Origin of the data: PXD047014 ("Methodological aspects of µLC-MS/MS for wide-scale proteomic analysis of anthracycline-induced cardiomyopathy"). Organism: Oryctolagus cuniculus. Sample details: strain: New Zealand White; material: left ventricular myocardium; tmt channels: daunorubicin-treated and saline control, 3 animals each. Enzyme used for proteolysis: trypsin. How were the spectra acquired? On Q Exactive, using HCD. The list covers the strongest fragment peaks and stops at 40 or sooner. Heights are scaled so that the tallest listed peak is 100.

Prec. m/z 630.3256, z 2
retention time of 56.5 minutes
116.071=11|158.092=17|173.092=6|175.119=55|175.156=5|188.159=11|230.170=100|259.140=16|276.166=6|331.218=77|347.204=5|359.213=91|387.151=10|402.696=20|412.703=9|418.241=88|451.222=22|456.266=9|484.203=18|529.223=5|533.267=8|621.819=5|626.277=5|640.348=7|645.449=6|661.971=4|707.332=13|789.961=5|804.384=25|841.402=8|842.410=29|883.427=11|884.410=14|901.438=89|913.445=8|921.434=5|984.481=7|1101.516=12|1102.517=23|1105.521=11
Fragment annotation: 175.119 is y1 +R, 276.166 is y2 +T, 347.204 is y3 +A, 418.241 is y4 +A, 533.267 is y5 +D, 707.332 is y7 +SS, 804.384 is y8 +P, 402.696 is y8^2+, 901.438 is y9 +P, 451.222 is y9^2+, 359.213 is b1 +[+229.1629]-E, 456.266 is b2 +P, 640.348 is b4 +PS, 842.410 is b6 +SD, 913.445 is b7 +A, 984.481 is b8 +A, 158.092 is y1-NH3, 259.140 is y2-NH3, 883.427 is y9-H2O, 884.410 is y9-NH3, 331.218 is a1, 173.092 is internal AT, 387.151 is internal PSSD, 484.203 is internal PPSSD, 529.223 is internal PSSDAA, 230.170 is whole tag
Candidates:
  [+229.1629]-EPPSSDAATR (99%)
Formula: C49[13C]4H87N14[15N]O20 | Share of listed intensity explained: 86% | Cleavages seen: 9 of 9 | Protein: Very long-chain specific acyl-CoA dehydrogenase, mitochondrial (ACADVL, G1SS41) | Taxon: Oryctolagus cuniculus | Precursor neutral mass: 1258.637 Da | Residues the ladder does not order: none